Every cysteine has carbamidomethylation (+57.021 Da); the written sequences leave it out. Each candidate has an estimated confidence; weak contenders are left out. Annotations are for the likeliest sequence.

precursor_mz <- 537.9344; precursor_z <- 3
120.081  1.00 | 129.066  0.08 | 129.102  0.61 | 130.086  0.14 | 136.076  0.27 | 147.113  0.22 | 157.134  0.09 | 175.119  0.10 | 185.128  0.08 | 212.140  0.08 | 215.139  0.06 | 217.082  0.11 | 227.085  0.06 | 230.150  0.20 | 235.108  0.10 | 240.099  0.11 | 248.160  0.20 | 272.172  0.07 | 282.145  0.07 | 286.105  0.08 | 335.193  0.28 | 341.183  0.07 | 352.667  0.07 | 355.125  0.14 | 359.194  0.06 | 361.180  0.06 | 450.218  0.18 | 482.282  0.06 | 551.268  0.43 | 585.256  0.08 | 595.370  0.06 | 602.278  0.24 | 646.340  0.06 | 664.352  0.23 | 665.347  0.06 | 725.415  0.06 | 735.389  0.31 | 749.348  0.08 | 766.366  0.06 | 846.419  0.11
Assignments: Imm-F (120.08), y1-H2O (129.10), y1-NH3 (130.09), y1 (147.11), int(AL-CO) (157.13), int(AL) (185.13), b2-H2O (212.14), int(LT) (215.14), int(TD) (217.08), b2 (230.15), y2 (248.16), y3 (335.19), b3-H2O (341.18), b3 (359.19), y4 (450.22), y5 (551.27), b5-NH3 (585.26), b5 (602.28), y6-H2O (646.34), y6 (664.35), y7 (735.39), b6 (749.35), y8-NH3 (846.42)
Proposed peptides:
1. TKEQDFQALTDSTK | firm
Formula: C68H110N18O27
Monoisotopic mass: 1610.7788 Da
Intensity explained: 77%
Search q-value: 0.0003
Protein's organism: Treponema denticola
Observed mass: 1610.781 Da

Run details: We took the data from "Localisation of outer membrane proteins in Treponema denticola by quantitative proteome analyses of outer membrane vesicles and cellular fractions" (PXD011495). Origin (species): Treponema denticola ATCC 35405. Experimental condition: strain: ATCC 35405. The proteins were cleaved with trypsin. Mass spectrometer: Q Exactive. Fragmentation method: HCD.